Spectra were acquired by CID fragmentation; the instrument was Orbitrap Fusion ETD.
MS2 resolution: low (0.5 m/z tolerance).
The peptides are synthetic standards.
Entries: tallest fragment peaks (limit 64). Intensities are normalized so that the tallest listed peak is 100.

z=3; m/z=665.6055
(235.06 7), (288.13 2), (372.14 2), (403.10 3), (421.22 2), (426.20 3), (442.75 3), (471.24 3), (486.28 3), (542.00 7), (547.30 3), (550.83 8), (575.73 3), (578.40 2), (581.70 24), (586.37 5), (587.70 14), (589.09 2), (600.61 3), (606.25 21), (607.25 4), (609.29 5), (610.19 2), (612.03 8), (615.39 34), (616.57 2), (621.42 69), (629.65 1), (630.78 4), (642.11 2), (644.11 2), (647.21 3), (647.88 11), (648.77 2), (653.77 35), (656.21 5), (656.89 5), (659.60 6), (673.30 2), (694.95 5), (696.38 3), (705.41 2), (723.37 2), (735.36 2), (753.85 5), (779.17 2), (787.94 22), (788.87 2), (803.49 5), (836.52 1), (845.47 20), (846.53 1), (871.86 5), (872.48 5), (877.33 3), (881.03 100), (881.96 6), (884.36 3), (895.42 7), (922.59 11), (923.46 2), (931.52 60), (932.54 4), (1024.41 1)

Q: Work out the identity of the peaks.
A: 421.22 [y4+], 735.36 [y7+ +KGE], 895.42 [y8+ +C(+57.02)], 1024.41 [y9+ +E], 372.14 [b3+ +FSH], 471.24 [b4+ +V], 586.37 [b5+ +D], 673.30 [b6+ +S], 884.36 [b8+ +PN], 486.28 [b9++ +S], 550.83 [b10++ +E], 630.78 [b11++ +C(+57.02)], 694.95 [b12++ +K], 787.94 [b14++ +GE], 845.47 [b15++ +D], 931.52 [b17++ +AT], 621.42 [b17+++], 288.13 [y3-H2O+], 403.10 [y4-H2O+], 877.33 [y8-H2O+], 922.59 [b17-H2O++], 581.70 [y16-H2O+++ or b16-H2O+++], 587.70 [y16+++ or b16+++], 881.03 [y16++ or b16++]

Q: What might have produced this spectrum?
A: FSHVDSPNSEC(+57.02)KGEDATD [0.99]